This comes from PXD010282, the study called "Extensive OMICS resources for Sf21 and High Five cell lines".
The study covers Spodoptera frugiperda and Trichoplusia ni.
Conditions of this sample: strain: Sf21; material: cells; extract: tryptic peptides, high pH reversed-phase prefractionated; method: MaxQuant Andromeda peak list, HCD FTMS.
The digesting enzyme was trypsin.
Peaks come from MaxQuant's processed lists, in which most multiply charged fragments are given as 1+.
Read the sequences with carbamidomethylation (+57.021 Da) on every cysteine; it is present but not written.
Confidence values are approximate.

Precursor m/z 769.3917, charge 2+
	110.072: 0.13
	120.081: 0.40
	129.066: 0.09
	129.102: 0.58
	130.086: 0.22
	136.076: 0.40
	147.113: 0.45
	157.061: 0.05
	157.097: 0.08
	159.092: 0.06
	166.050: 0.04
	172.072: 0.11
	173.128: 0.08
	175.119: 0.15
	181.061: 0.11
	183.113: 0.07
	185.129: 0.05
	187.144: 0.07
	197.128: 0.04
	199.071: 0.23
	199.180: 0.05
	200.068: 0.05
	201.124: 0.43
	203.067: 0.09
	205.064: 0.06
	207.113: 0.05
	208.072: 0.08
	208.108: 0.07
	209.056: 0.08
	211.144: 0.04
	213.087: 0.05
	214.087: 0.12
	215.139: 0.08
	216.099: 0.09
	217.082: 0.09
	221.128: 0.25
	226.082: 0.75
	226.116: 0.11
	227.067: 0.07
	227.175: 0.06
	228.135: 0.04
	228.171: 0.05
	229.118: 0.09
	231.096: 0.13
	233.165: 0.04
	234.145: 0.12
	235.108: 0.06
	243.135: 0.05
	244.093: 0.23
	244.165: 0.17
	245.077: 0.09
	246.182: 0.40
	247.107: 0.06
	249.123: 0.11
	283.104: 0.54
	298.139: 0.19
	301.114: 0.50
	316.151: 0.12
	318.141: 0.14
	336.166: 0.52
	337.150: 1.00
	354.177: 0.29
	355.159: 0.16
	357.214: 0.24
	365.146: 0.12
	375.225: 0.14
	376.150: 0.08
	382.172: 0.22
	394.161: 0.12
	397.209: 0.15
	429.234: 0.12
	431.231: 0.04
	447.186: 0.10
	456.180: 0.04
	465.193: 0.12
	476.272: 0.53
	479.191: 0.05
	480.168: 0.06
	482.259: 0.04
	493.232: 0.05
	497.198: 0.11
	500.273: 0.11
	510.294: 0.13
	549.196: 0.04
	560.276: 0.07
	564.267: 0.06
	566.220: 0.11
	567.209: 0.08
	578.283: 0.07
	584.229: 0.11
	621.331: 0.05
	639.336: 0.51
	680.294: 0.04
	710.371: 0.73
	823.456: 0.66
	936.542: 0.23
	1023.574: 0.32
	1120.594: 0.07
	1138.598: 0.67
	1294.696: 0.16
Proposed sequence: ENGVDSLLAYTEVK (0.99)
PTMs: none
Molecular formula: C67H108N16O25
Calculated monoisotopic mass: 1536.7672 Da
Precursor mass error: +1.1 ppm
Cleavages seen: 12 of 13
Measured neutral mass: 1536.769 Da
Order not shown by the fragments: E1-N2
What each peak is: 147.11 y1; 246.18 y2; 375.23 y3; 476.27 y4; 639.34 y5; 710.37 y6; 823.46 y7; 936.54 y8; 1023.57 y9; 1138.60 y10; 1294.70 y12; 244.09 b2; 301.11 b3; 129.10 y1-H2O; 130.09 y1-NH3; 228.17 y2-H2O; 357.21 y3-H2O; 621.33 y5-H2O; 1120.59 y10-H2O; 226.08 b2-H2O; 227.07 b2-NH3; 283.10 b3-H2O; 382.17 b4-H2O; 497.20 b5-H2O; 584.23 b6-H2O; 216.10 a2; 157.10 GV internal; 172.07 NG internal; 173.13 SL-CO internal; 183.11 SL-H2O internal; 185.13 LA internal; 199.18 LL-CO internal; 201.12 SL internal; 203.07 DS internal; 207.11 AY-CO internal; 213.09 TE-H2O internal; 227.18 LL internal; 229.12 EV internal; 231.10 TE internal; 235.11 AY internal; 298.14 DSL-H2O internal; 316.15 DSL internal; 376.15 YTE-H2O internal; 394.16 YTE internal; 429.23 DSLL internal; 493.23 YTEV internal; 136.08 imm Y